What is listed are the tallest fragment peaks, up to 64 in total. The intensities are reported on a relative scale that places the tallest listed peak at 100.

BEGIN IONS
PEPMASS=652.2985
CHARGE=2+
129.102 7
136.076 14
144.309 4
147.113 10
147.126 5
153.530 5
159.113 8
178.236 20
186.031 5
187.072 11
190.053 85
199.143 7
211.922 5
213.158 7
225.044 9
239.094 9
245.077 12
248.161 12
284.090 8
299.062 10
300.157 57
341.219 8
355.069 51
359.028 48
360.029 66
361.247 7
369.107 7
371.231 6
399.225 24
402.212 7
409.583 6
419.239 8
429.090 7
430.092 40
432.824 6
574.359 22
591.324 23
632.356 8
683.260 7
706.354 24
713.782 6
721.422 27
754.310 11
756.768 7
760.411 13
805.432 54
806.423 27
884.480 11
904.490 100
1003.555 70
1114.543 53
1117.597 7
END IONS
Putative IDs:
- [Acetyl]-M[Oxidation]DDYFAAAITK 99%
Formula: C58H86N12O20S | Bond coverage: 7 of 10 | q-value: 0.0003 | Organism: Trichoplusia ni | Stretches of unproven order: none
Fragment ions:
y1-H2O	129.102
imm(Y)	136.076
y1	147.113
b1	190.053
y2	248.161
y3	361.247
y6	574.359
y7	721.422
y8	884.480
y10	1114.543

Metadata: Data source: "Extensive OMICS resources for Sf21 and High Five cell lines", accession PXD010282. Species listed for the study: Spodoptera frugiperda and Trichoplusia ni. Recorded for this sample: strain: High Five; material: cells; extract: tryptic peptides, high pH reversed-phase prefractionated; method: MaxQuant Andromeda peak list, HCD FTMS. Proteins were digested with trypsin. Fragment peaks have been charge-reduced to 1+ wherever their charge could be determined.